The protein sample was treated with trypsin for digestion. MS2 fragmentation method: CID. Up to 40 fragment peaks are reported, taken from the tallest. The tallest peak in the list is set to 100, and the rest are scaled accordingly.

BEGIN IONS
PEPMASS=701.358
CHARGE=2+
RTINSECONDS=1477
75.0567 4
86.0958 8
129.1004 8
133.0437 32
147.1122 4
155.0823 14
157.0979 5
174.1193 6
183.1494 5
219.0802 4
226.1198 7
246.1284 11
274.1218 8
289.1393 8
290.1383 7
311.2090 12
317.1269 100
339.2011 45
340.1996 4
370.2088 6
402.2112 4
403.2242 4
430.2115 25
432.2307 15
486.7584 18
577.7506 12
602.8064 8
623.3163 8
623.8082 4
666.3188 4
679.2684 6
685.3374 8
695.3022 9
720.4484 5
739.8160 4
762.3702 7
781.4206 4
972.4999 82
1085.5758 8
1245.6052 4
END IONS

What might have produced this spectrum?
GVC[Carbamidomethyl]IPIGC[Carbamidomethyl]LPGMK (prob. 99%)

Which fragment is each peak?
b3 at 317.1269; y9 at 972.4999; Imm-C(cam) at 133.0437; b4 at 430.2115; y9(2+) at 486.7584; y4 at 432.2307; int PG at 155.0823; int C[Carbamidomethyl]I-CO at 246.1284; y10 at 1085.5758; y11(2+) at 623.3163; a2 at 129.1004; Imm-L/I at 86.0958; int C[Carbamidomethyl]I at 274.1218; y7 at 762.3702; b2 at 157.0979; y11 at 1245.6052; y1 at 147.1122

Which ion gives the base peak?
m/z 317.1269 is assigned as b3, that is, the first 3 residues (GVC), charge 1+.

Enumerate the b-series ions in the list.
b2, b3 and b4.